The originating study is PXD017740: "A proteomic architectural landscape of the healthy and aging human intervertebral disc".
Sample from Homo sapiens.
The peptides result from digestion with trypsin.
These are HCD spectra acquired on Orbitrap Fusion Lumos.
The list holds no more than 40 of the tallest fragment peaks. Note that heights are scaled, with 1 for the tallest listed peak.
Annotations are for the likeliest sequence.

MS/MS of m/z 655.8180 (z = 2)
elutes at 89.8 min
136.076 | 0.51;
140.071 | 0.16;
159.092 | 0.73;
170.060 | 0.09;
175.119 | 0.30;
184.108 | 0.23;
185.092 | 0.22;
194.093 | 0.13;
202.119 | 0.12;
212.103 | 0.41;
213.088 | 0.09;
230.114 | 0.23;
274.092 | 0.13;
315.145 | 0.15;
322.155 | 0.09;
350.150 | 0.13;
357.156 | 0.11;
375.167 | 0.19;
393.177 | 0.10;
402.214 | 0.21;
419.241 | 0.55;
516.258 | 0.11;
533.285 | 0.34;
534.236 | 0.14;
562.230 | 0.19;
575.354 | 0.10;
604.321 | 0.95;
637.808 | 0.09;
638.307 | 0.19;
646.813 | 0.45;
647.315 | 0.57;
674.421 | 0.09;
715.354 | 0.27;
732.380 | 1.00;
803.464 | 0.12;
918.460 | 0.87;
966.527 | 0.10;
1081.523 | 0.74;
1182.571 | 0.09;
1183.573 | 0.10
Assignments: y6 at 732.380; y5 at 604.321; y7 at 918.460; y8 at 1081.523; immonium W at 159.092; prec-H2O²⁺ 13C at 647.315; y3 at 419.241; immonium Y at 136.076; prec-H2O²⁺ at 646.813; b2-H2O at 212.103; y4 at 533.285; y1 at 175.119; y6-NH3 at 715.354; b2 at 230.114; y3-NH3 at 402.214; b3-H2O at 375.167; b4-NH3 at 562.230; int WQ at 315.145; int YW at 350.150; a2 at 202.119; y4-NH3 at 516.258; y9 13C at 1183.573; b3 at 393.177; y9 at 1182.571; int YW-CO at 322.155; b2-NH3 at 213.088
Rank 1: QTYWQANPFR
Probability: 99%
Could also be: nothing close
Formula: C61H83N17O16
Calculated mass: 1309.6204 Da
Precursor error: +0.8 ppm
From protein: Cartilage oligomeric matrix protein (COMP, P49747)
Position in protein: 619-628
Observed mass: 1309.621 Da
Order taken from the database: P8-F9